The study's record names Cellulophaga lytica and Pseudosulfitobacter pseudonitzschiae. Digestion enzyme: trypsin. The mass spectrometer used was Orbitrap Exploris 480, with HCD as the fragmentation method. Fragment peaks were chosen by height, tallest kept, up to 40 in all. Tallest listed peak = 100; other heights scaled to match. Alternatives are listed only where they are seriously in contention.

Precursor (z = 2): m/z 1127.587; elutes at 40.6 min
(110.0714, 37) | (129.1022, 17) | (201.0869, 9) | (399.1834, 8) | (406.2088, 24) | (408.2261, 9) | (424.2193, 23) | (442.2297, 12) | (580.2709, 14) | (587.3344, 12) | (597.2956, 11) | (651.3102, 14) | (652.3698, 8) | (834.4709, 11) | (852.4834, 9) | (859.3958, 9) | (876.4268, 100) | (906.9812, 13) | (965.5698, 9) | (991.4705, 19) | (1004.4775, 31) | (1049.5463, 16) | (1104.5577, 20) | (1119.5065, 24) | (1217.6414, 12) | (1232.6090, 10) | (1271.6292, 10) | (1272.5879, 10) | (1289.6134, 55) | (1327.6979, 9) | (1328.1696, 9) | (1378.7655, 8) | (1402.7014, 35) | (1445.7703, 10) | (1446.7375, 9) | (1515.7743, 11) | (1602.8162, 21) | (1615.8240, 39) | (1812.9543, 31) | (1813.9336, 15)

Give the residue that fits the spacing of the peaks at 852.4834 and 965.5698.
Peak-to-peak difference 113.0864; matches leucine or isoleucine (L/I), residue mass 113.0841.

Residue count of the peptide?
It has 23 residues.

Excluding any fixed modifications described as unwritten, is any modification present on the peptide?
No, nothing to report.

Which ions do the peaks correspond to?
408.2261 = y3, 580.2709 = y5, 651.3102 = y6, 876.4268 = y8, 1004.4775 = y10, 1119.5065 = y11, 1232.6090 = y12, 1289.6134 = y13, 1402.7014 = y14, 1515.7743 = y15, 1602.8162 = y16, 1812.9543 = y18, 906.9812 = y18²⁺, 1049.5463 = y21²⁺, 442.2297 = b5, 652.3698 = b7, 852.4834 = b9, 965.5698 = b10, 1378.7655 = b15, 859.3958 = y8-NH3, 1272.5879 = y13-NH3, 424.2193 = b5-H2O, 834.4709 = b9-H2O, 129.1022 = a2

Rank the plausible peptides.
VGPSTPISILGLDGAPQAGDKFN
ID confidence: highly likely
Alternatives: none

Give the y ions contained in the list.
y3, y5, y6, y8, y10, y11, y12, y13, y14, y15, y16, y18 and y21.

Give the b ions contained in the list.
b5, b7, b9, b10 and b15.